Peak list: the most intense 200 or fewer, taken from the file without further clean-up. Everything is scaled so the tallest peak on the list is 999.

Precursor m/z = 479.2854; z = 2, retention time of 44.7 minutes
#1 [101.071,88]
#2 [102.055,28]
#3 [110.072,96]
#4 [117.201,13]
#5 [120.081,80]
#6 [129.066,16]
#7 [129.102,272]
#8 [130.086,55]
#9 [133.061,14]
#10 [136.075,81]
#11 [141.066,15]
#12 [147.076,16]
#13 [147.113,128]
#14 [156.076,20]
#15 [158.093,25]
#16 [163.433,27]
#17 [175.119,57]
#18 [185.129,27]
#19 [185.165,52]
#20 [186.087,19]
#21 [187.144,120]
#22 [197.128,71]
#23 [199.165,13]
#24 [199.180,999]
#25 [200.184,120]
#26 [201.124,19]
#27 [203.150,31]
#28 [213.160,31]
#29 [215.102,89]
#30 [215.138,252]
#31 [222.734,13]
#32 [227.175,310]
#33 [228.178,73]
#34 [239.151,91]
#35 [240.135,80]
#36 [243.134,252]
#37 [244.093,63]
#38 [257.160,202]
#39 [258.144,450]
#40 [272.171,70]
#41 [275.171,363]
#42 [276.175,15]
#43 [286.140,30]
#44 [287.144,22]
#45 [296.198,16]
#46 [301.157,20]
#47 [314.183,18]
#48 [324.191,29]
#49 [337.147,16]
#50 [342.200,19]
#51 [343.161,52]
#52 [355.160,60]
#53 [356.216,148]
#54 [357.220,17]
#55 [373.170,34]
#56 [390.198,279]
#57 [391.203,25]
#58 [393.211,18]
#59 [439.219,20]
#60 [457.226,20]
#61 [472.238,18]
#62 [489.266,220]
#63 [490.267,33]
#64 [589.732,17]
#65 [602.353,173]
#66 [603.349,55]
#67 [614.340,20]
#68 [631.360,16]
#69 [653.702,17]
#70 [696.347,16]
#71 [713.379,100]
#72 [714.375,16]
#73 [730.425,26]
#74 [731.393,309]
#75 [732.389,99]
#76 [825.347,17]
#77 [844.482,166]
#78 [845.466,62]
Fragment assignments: 147.113 -> y1; 275.171 -> y2; 390.198 -> y3; 489.266 -> y4; 602.353 -> y5; 731.393 -> y6; 844.482 -> y7; 227.175 -> b2; 356.216 -> b3; 129.102 -> y1-H2O; 130.086 -> y1-NH3; 257.160 -> y2-H2O; 258.144 -> y2-NH3; 373.170 -> y3-NH3; 472.238 -> y4-NH3; 713.379 -> y6-H2O; 199.180 -> a2; 185.165 -> int IV-CO; 213.160 -> int IV; 215.102 -> int VD; 215.138 -> int LE-CO; 243.134 -> int LE; 244.093 -> int DQ; 324.191 -> int EIV-H2O; 342.200 -> int EIV; 343.161 -> int VDQ; 457.226 -> int EIVD; 101.071 -> imm(Q); 102.055 -> imm(E); 200.184 -> a2 M+1; 228.178 -> b2 M+1; 276.175 -> y2 M+1; 357.220 -> b3 M+1; 391.203 -> y3 M+1; 490.267 -> y4 M+1
Putative IDs: {"ILEIVDQK": "confident, 99%"}
Theoretical neutral mass: 956.5542 Da; Precursor error: +2.1 ppm; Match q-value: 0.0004; Order not shown by the fragments: none

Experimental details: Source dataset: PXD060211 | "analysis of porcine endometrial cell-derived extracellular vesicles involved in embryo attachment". Species sampled: Sus scrofa domesticus. Sample details: strain: primary endometrial cells; material: extracellular vesicles from cell culture medium; medium: DMEM without fetal bovine serum. The peptides result from digestion with trypsin. Acquisition was done on Q Exactive.